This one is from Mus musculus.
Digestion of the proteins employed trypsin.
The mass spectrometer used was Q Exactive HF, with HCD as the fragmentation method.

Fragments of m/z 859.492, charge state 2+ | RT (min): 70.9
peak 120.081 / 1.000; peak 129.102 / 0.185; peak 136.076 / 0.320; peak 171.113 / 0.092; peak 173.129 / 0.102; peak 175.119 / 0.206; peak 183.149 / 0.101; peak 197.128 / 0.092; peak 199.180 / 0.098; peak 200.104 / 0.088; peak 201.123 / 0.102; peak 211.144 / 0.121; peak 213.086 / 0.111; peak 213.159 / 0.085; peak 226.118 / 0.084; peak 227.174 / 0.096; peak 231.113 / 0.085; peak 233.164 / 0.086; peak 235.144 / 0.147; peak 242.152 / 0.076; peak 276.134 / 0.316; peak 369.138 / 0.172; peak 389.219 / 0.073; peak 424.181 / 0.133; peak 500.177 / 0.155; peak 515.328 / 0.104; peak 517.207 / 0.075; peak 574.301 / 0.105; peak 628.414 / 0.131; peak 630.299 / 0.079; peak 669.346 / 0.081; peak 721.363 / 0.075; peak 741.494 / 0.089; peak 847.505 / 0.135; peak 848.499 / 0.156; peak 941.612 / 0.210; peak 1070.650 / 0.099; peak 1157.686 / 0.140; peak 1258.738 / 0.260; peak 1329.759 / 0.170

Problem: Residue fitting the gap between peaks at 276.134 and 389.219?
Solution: The interval measures 113.085 and matches leucine or isoleucine (L/I), residue mass 113.084.

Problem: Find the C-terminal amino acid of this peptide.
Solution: Arginine, written R.

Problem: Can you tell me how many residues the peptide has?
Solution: Its length is 16 residues.

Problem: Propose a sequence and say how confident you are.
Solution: GAFLATSESLILQLVR (confidence 99%)

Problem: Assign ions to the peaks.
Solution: 175.119: y1; 515.328: y4; 628.414: y5; 741.494: y6; 941.612: y8; 1070.650: y9; 1157.686: y10; 1258.738: y11; 1329.759: y12; 276.134: b3; 389.219: b4; 173.129: SL-CO internal; 199.180: LI-CO internal; 201.123: SL internal; 213.159: LV internal; 227.174: LI internal; 242.152: LQ internal; 120.081: immonium F

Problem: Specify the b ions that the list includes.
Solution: b3 and b4.

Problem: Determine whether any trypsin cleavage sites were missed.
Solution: No missed cleavages.

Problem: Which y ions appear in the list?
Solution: y1, y4, y5, y6, y8, y9, y10, y11 and y12.

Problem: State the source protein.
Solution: Isochorismatase domain-containing protein 2A (Isoc2a, P85094), residues 155 to 170.